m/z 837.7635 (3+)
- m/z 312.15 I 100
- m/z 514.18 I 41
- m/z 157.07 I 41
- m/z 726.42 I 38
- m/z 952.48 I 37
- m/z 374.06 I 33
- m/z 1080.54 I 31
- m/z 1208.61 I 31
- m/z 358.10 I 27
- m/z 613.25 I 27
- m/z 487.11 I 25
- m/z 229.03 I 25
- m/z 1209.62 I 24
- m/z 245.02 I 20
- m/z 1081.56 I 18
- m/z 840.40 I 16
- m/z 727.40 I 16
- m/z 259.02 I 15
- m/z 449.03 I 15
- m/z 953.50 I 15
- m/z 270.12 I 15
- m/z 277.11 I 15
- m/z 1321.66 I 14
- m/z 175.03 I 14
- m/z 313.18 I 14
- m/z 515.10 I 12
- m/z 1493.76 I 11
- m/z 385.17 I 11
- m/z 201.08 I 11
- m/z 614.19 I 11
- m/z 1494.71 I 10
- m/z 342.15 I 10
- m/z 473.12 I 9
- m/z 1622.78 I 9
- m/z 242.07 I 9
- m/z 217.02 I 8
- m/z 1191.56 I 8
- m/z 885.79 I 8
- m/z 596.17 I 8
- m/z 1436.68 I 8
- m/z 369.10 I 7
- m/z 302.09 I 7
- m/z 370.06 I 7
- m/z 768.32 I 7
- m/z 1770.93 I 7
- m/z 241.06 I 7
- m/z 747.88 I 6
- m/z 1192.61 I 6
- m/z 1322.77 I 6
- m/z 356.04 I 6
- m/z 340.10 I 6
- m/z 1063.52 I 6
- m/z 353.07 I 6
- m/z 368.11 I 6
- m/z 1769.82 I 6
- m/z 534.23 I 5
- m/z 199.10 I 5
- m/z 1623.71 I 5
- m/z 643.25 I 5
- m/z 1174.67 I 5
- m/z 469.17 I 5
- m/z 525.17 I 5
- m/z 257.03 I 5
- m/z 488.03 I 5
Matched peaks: 175.03 is y1 +R | 312.15 is y2 +H | 613.25 is y5 +VSD | 726.42 is y6 +L | 952.48 is y8 +LL | 1080.54 is y9 +Q | 1208.61 is y10 +Q | 1321.66 is y11 +I | 1436.68 is y12 +D | 1493.76 is y13 +G | 1622.78 is y14 +E | 1769.82 is y15 +F | 157.07 is b1 +[Carbamyl]-I | 270.12 is b2 +L | 385.17 is b3 +D | 643.25 is b5 +EE | 1063.52 is y9-NH3 | 1191.56 is y10-NH3 | 368.11 is b3-NH3 | 242.07 is a2 | 514.18 is y4 or b4 | 614.19 is y5+i | 727.40 is y6+i | 953.50 is y8+i | 1081.56 is y9+i | 1192.61 is y10-NH3+i | 1209.62 is y10+i | 1322.77 is y11+i | 1494.71 is y13+i | 1623.71 is y14+i | 1770.93 is y15+i
Candidate: [Carbamyl]-ILDEEVFEGDIQQLLLVSDHR, 0.85 / something else, 0.15
Mods: carbamylation on the N-terminus
Molecular formula: C110H175N29O38
Precursor mass error: +1.3 ppm
Intensity explained: 61%
Cleavages seen: 16 of 20
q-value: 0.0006
Neutral mass: 2510.269 Da

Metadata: The protease used was trypsin. Fragmentation method: HCD. Fragments were measured at unit resolution, so match them within 0.5 m/z.